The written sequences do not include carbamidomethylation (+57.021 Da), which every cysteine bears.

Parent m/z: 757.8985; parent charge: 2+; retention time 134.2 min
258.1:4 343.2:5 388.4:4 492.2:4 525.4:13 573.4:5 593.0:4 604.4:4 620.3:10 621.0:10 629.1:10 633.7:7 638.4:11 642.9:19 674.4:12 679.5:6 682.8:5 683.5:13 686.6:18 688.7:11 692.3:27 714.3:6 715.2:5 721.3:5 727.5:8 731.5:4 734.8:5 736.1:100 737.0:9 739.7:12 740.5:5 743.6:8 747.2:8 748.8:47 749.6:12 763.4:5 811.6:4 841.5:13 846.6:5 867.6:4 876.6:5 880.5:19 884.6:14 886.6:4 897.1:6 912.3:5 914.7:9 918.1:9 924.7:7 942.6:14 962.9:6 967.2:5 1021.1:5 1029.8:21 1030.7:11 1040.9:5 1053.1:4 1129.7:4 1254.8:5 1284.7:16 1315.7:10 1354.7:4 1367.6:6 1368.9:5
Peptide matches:
1) (carb)-RIMETPIADDVVL | 85%
Modifications: carbamylation on the N-terminus
Monoisotopic mass: 1513.7810 Da
Precursor mass error: +0.9 ppm
Explained intensity: 28%
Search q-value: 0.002
Source protein: L-asparaginase 1 (ansA, P26900)
Location: 317-329
Precursor neutral mass: 1513.782 Da
Residues the ladder does not order: I2-E4, P6-I7, A8-V11
Ions assigned: [(841.5, "y8"), (942.6, "y9"), (1315.7, "y12"), (573.4, "b4"), (674.4, "b5"), (884.6, "b7"), (1284.7, "b11"), (642.9, "b11^2+"), (692.3, "b12^2+"), (924.7, "y9-18"), (867.6, "b7-17"), (748.8, "precursor-18^2+")]

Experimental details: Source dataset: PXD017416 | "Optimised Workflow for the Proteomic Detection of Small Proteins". The sample under study is from Bacillus subtilis subsp. subtilis str. 168. Conditions of this sample: strain: 168 trp+; material: cells; extract: Lys-C digest; method: LTQ Orbitrap Elite, CID. Dissociation method: CID. The fragment scans are low resolution (about ±0.5 m/z).